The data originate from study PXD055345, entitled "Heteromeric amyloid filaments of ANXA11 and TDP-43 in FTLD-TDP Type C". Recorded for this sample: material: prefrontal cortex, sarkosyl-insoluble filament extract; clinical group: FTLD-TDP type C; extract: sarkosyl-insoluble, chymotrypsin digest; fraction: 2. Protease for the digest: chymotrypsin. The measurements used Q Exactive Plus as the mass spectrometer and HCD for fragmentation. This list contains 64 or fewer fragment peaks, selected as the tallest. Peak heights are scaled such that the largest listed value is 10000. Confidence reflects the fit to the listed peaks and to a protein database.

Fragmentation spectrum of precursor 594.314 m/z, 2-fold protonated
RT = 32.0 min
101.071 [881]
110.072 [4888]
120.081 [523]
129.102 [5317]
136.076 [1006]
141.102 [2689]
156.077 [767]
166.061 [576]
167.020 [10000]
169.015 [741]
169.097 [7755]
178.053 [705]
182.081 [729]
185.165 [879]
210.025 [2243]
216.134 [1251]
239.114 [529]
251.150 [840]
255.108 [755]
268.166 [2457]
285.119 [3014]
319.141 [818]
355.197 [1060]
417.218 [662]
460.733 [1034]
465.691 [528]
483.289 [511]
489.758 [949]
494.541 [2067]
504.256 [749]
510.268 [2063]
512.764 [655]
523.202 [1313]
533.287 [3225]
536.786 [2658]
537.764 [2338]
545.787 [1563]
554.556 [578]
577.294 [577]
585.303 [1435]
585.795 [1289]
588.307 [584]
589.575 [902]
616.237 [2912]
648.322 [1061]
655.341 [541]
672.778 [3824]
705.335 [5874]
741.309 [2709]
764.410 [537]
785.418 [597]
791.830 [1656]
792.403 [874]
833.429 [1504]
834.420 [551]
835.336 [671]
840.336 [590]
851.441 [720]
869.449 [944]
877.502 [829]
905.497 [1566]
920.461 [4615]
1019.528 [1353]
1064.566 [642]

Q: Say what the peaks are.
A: y5 (533.287), y7 +GD (705.335), y8 +K (833.429), y8^2+ (417.218), y9 +S (920.461), y9^2+ (460.733), y10 +V (1019.528), y10^2+ (510.268), y11^2+ +A (545.787), b2 +PA (169.097), b3 +V (268.166), b4 +S (355.197), b5 +K (483.289), b7 +GD (655.341), y11-H2O^2+ (536.786), a2 (141.102), prec-H2O^2+ (585.303), prec-NH3^2+ (585.795)

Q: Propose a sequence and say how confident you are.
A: PAVSKGDGMRGL, probability 0.99

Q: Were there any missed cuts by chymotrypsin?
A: None.

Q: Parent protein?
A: AP-2 complex subunit alpha-1 (AP2A1, O95782), residues 2 to 13; number of other genes with the same peptide: 1.

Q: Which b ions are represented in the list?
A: b2, b3, b4, b5 and b7.